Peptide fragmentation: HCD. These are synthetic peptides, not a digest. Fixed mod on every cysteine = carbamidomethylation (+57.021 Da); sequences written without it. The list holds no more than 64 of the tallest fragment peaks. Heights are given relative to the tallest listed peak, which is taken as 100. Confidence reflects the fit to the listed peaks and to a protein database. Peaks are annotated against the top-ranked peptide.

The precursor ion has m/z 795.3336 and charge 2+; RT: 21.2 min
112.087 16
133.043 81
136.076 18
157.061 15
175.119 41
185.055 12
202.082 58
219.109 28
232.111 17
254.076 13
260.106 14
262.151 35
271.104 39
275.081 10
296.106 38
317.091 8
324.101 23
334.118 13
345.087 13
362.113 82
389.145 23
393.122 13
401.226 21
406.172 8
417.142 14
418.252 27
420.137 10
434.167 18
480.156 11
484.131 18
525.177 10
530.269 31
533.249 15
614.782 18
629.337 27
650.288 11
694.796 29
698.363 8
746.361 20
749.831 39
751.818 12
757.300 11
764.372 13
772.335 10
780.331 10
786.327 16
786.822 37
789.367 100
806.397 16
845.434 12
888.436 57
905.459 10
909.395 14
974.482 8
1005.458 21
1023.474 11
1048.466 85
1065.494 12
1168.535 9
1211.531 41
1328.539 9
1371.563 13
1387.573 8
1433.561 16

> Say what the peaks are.
175.119 y1 +R, 262.151 y2 +S, 418.252 y3 +R, 806.397 y6 +CVE, 905.459 y7 +V, 1065.494 y8 +C, 533.249 y8^2, 614.782 y9^2 +Y, 694.796 y10^2 +C, 751.818 y11^2 +N, 202.082 b2 +SN, 362.113 b3 +C, 525.177 b4 +Y, 401.226 y3-17, 530.269 y4-17, 629.337 y5-17, 789.367 y6-17, 888.436 y7-17, 1048.466 y8-17, 1211.531 y9-17, 1371.563 y10-17, 185.055 b2-17, 345.087 b3-17, 334.118 a3, 786.327 p-18^2, 786.822 p-17^2, 232.111 CV-28 internal, 260.106 CV internal, 275.081 NC internal, 296.106 CY-28 internal, 324.101 CY internal, 420.137 CVC internal, 484.131 CYC internal, 112.087 immonium R-17, 133.043 immonium C(cam), 136.076 immonium Y

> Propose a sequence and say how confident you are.
SNCYCVCVERSR
Estimated confidence: 99%

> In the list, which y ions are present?
y1, y2, y3, y6, y7, y8, y9, y10 and y11.

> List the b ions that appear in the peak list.
b2, b3 and b4.

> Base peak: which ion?
That peak, m/z 789.367, is y6-17: the last 6 residues (CVERSR), charge 1+ after loss of ammonia.